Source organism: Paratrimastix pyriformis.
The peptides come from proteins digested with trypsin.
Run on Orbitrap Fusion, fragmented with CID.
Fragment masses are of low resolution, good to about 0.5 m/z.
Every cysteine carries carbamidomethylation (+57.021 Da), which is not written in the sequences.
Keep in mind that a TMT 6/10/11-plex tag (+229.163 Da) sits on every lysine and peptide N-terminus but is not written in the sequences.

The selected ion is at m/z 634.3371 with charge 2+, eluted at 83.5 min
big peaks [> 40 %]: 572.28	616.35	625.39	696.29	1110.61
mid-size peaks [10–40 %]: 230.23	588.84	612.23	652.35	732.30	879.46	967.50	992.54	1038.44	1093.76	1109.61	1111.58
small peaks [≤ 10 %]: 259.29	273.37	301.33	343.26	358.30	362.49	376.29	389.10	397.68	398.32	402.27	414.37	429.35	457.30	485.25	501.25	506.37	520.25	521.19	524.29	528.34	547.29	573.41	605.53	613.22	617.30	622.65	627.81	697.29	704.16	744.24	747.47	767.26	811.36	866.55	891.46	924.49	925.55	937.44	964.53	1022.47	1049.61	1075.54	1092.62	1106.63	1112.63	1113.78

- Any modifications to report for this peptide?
  No modification to report.

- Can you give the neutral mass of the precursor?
  Using (m/z − 1.00728) × 2, the mass is 1266.660 Da.

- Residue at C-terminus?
  Arginine [R].

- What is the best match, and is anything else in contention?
  TAVDQFMAR (confidence 99%)

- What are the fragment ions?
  {"b4": 616.35, "precursor-H2O(2+)": 625.39, "y5": 652.35, "b8": 1093.76, "b6": 891.46, "y8": 937.44, "b3": 501.25, "b4 13C": 617.30, "b7": 1022.47, "b8-H2O": 1075.54, "y7": 866.55, "b2": 402.27, "y4": 524.29, "y6": 767.26}